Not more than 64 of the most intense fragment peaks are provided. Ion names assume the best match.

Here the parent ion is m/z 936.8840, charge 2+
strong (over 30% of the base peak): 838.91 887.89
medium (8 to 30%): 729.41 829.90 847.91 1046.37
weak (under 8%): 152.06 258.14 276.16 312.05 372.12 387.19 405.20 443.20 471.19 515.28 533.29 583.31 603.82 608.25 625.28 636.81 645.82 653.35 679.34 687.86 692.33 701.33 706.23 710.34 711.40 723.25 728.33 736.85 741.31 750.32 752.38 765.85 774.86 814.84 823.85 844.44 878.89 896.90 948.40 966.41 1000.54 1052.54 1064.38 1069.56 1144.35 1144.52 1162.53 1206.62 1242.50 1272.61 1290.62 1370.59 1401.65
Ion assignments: y2-H2O+ (258.14); y2+ (276.16); b3-H3PO4+ (372.12); y3-H2O+ (387.19); y3+ (405.20); b4-H3PO4+ (471.19); y4-H2O+ (515.28); y4+ (533.29); int(PVKEE) (583.31); y10-H3PO4++ (603.82); b5-H3PO4+ (608.25); y11-H3PO4++ (653.35); b5+ (706.23); y6-H2O+ (711.40); y6+ (729.41); y12-H3PO4++ (736.85); b12-H3PO4++ (750.32); b13-H3PO4++ (814.84); y7+ (844.44); precursor-H3PO4++ (887.89); y8+ (1000.54); b8-H3PO4+ (1046.37); y9-H3PO4+ (1069.56); b8+ (1144.35); y10-H3PO4+ (1206.62); b10-H3PO4+ (1242.50); b11-H3PO4+ (1370.59)
Ranked matches:
1) (ac)-MES(ph)VHS(ph)RDPVKEEK	99%
PTMs: acetylation on the N-terminus, phosphorylation on S3 and phosphorylation on S6; Formula: C71H119N21O32P2S; Share of listed intensity explained: 37%; Neutral mass: 1871.753 Da

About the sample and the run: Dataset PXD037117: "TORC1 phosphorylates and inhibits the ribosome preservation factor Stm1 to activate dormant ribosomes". Species in the dataset: Saccharomyces cerevisiae and Homo sapiens. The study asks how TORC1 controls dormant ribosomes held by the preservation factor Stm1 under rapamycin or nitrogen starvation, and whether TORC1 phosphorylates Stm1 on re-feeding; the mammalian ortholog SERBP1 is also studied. Experimental condition: extract: phosphopeptides (Fe(III)-IMAC enrichment). Recorded on Orbitrap Fusion Lumos.